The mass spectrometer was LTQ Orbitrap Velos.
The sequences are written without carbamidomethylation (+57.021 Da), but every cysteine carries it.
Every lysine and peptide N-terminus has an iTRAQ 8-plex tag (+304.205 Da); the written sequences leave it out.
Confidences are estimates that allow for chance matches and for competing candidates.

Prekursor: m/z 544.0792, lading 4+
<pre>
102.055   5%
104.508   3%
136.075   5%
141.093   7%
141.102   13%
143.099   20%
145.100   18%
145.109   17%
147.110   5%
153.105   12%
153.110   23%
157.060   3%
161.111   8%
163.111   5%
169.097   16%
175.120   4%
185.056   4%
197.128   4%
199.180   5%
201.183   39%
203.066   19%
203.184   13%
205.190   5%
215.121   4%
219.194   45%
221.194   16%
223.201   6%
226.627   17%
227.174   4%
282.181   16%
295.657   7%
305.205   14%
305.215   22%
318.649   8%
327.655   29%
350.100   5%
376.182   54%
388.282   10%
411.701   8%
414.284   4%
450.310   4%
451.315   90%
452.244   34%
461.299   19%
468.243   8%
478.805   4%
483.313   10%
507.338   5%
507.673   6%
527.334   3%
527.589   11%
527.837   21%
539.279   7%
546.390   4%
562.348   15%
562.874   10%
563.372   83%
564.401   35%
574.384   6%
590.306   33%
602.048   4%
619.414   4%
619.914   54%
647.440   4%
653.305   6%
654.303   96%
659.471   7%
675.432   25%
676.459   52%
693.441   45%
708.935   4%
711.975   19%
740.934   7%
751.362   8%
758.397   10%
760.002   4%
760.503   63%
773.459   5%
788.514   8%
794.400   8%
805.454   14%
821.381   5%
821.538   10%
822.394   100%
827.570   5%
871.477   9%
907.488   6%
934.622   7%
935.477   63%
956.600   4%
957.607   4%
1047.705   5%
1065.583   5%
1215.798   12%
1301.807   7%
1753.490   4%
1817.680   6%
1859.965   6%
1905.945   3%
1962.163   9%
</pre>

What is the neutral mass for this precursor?
2172.288 Da, which is the difference m/z − 1.00728 multiplied by 4.

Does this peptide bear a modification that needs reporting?
Yes: oxidation on M1.

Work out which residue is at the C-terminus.
Lysine, i.e. K.

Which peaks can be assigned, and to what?
451.315  y1 +K
564.401  y2 +I
693.441  y3 +E
563.372  y4 2+ +K
619.914  y5 2+ +I
676.459  y6 2+ +L
711.975  y7 2+ +A
760.503  y8 2+ +P
507.338  y8 3+
452.244  b1 +M(+15.99)
539.279  b2 +S
654.303  b3 +D
751.362  b4 +P
822.394  b5 +A
935.477  b6 +L
740.934  b8 2+ +IK
805.454  b9 2+ +E
546.390  y2-H2O
675.432  y3-H2O
590.306  b3-CH4SO
758.397  b5-CH4SO
871.477  b6-CH4SO
794.400  a5
907.488  a6
141.102  internal-PA-CO
169.097  internal-PA
185.056  internal-SD-H2O
199.180  internal-LI-CO
203.066  internal-SD
227.174  internal-LI
282.181  internal-PAL
562.348  internal-KE
659.471  internal-LIK
788.514  internal-LIKE
827.570  internal-PALIK
956.600  internal-PALIKE
102.055  imm(E)
305.215  whole tag
507.673  y8 3+ isotope
957.607  internal-PALIKE isotope

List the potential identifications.
M(+15.99)SDPALIKEIK
Estimated confidence: 0.99
Alternatives: none found

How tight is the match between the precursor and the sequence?
With a calculated m/z of 544.0812, the error comes to -3.6 ppm.

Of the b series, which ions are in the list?
b1, b2, b3, b4, b5, b6, b8 and b9.